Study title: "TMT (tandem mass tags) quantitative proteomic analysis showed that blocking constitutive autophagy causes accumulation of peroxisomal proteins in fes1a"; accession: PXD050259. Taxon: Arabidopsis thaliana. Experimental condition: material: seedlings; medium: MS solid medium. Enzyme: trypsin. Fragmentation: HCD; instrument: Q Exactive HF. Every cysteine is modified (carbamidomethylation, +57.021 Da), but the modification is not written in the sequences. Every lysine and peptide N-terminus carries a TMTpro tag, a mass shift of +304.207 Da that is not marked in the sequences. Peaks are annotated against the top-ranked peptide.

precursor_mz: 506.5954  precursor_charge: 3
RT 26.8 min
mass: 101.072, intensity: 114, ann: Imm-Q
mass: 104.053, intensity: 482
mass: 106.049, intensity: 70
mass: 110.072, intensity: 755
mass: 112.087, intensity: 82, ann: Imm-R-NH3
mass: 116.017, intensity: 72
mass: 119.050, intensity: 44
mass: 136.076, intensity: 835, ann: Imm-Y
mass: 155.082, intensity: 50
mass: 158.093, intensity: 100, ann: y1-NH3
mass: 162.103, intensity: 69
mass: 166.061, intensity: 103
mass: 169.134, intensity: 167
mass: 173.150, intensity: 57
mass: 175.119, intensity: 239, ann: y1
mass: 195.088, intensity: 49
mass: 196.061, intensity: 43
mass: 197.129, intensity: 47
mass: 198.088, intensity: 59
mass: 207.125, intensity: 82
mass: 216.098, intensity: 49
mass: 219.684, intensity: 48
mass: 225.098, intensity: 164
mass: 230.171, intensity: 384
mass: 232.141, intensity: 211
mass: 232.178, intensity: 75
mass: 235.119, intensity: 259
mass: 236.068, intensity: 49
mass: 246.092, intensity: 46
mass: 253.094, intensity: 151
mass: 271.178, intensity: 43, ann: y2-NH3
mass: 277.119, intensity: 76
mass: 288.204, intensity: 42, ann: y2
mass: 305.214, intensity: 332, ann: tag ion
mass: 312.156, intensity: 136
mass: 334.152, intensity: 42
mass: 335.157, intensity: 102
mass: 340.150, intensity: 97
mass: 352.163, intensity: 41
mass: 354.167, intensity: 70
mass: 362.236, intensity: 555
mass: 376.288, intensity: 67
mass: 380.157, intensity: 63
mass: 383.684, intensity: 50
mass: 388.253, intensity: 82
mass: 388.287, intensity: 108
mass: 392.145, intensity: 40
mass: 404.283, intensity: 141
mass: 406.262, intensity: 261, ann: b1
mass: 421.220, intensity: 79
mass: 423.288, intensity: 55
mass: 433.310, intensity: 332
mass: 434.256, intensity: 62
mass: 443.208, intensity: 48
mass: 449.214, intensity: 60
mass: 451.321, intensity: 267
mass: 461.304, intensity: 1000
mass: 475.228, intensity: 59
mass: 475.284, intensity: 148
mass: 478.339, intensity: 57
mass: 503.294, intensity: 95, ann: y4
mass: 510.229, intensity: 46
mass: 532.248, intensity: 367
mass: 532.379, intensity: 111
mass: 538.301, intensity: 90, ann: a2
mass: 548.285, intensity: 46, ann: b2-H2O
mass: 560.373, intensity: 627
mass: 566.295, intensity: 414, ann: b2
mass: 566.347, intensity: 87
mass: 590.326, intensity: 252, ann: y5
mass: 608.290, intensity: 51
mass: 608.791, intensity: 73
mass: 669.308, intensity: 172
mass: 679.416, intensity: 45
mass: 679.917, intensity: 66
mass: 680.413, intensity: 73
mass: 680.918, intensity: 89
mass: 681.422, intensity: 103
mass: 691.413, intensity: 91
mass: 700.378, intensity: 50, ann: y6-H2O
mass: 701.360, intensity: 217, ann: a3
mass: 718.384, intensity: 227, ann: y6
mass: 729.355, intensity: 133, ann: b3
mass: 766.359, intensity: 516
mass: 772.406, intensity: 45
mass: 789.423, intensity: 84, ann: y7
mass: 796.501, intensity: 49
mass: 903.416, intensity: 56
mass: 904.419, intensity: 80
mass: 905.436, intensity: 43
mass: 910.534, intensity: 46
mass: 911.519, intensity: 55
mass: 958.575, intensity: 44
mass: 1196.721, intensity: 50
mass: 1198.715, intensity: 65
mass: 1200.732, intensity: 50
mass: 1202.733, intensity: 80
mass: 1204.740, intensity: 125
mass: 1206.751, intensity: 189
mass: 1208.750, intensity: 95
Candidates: {"TCYAQSSQIR": "99%"}
Error: +1.0 ppm | Bond coverage: 8 of 9 | Precursor neutral mass: 1516.764 Da